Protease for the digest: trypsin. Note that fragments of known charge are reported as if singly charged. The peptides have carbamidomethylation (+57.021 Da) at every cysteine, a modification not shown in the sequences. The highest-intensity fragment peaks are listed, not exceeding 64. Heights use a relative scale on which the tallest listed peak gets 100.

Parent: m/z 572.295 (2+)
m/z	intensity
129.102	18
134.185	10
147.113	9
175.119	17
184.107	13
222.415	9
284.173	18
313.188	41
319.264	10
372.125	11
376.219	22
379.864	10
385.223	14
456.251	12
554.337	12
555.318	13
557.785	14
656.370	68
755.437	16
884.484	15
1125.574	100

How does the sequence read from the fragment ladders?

The 2+ precursor at m/z 572.295 corresponds to a neutral mass of 1142.575 Da.

y ladder (C-terminus first), start = water + proton (19.018):
y1 147.113: +128.095 = K
y2 284.173: +137.060 = H
y3 385.223: +101.050 = T
y4 456.251: +71.028 = A
y5 555.318: +99.067 = V
y6 656.370: +101.052 = T
y7 755.437: +99.067 = V
y8 884.484: +129.047 = E
Interval from the last y ion to the full peptide (MH+): 259.10 = possibly C(+57.02) + V, or M + Q

Combined: [259.10 Da]EVTVATHK. These steps give only the mass of each gap.

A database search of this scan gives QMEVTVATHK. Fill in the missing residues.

QM weighs 259.099, for the gap of 259.10.
Calculated mass 1142.575 Da; observed 1142.575 Da.

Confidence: 0.99
Labelled peaks: y1-H2O 129.102; y1 147.113; y2 284.173; b3-NH3 372.125; y3 385.223; y4 456.251; y5 555.318; y6 656.370; y7 755.437; y8 884.484